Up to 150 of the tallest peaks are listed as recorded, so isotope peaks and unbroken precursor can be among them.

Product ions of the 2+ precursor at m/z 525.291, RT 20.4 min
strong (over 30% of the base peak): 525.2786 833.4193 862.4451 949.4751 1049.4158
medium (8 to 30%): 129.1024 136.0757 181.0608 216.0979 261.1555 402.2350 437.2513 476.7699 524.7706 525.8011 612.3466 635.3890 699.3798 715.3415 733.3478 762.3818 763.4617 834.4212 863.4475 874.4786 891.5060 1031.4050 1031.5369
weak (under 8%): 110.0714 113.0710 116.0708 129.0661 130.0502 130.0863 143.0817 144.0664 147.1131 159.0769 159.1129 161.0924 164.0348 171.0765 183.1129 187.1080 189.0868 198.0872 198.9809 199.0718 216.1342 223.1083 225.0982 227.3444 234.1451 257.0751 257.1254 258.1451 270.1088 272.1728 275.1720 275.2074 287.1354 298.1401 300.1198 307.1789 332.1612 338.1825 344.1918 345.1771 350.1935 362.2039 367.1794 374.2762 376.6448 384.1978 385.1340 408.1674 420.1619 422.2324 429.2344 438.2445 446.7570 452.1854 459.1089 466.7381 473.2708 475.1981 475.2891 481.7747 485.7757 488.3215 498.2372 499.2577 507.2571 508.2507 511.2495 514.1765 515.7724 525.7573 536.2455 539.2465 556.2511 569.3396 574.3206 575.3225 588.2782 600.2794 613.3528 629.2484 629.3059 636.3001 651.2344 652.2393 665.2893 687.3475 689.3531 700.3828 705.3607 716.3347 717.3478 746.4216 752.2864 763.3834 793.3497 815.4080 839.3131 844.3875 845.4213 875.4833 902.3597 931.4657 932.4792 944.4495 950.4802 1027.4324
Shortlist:
1. SAQQFNVKK	0.90
Mods: none
Share of listed intensity explained: 11%
Backbone bonds with an ion: 8 of 8
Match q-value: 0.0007
Protein's organism: Homo sapiens
Peak identities: [(129.10, "y1-H2O+"), (130.09, "y1-NH3+"), (147.11, "y1+"), (159.08, "b2+"), (270.11, "b3-NH3+"), (275.21, "y2+"), (287.14, "b3+"), (374.28, "y3+"), (481.77, "y8++"), (488.32, "y4+"), (635.39, "y5+"), (746.42, "y6-NH3+"), (874.48, "y7-NH3+"), (875.48, "y7-NH3+ iso1"), (891.51, "y7+")]
Probably co-isolated: SQAGMTAPGTK, 2+, precursor 524.76. Ions: b2+ 216.10, y4+ 402.24, y5+ 473.27, b5+ 475.20, y6+ 574.32, y7+ 705.36, y8+ 762.38, y9+ 833.42

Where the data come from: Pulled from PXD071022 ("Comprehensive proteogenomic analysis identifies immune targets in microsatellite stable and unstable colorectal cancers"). Source species: Homo sapiens. The sample: material: primary tumor tissue (colon); clinical group: colorectal adenocarcinoma; extract: HLA class I peptides (W6/32 immunoprecipitation). Digestion protocol: none (no protease). Instrument used: Orbitrap Ascend.